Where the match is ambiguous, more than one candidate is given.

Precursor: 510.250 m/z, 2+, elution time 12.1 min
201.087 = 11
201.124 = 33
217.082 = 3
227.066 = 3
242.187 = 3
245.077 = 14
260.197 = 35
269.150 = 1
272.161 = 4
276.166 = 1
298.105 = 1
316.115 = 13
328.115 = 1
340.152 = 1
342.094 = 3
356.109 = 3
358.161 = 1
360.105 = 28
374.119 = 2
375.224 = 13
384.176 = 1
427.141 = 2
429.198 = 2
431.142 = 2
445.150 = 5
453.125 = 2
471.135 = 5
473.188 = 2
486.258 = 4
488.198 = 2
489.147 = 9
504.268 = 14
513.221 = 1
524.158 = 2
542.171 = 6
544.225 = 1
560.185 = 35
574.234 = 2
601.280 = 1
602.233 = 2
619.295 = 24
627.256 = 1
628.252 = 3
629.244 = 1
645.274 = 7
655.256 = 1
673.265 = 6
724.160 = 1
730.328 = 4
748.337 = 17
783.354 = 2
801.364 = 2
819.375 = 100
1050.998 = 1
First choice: SIAEDEDIK
Estimated confidence: 99%
Not ruled out: n/a
Modifications: none
Calculated monoisotopic mass: 1018.4819 Da
Backbone bonds with an ion: 6 of 8
Measured neutral mass: 1018.485 Da
Order not fixed by the main ion series: S1-I2, I8-K9
Matched peaks: 819.375 = y7; 260.197 = y2; 201.124 = b2; 360.105 = internal DED; 619.295 = y5; 748.337 = y6; 245.077 = internal ED; 504.268 = y4; 375.224 = y3; 316.115 = internal AED; 201.087 = internal AE; 489.147 = internal EDED; 645.274 = b6; 486.258 = y4-18; 730.328 = y6-18; 272.161 = b3; 227.066 = internal ED-18; 342.094 = internal DED-18; 242.187 = y2-18; 356.109 = internal EDE-18; 217.082 = internal ED-28; 801.364 = y7-18; 473.188 = internal DEDI; 374.119 = internal EDE; 429.198 = internal IAED; 298.105 = internal AED-18; 601.280 = y5-18; 358.161 = internal EDI; 340.152 = internal EDI-18

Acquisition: In terms of species, the sample is from Galleria mellonella. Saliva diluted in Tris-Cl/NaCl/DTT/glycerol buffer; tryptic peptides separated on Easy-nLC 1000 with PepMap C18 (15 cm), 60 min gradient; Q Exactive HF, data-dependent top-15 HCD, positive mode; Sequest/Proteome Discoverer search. Sample details: material: saliva; time: larva; medium: beeswax. Proteins were digested with trypsin. Acquired on Q Exactive HF.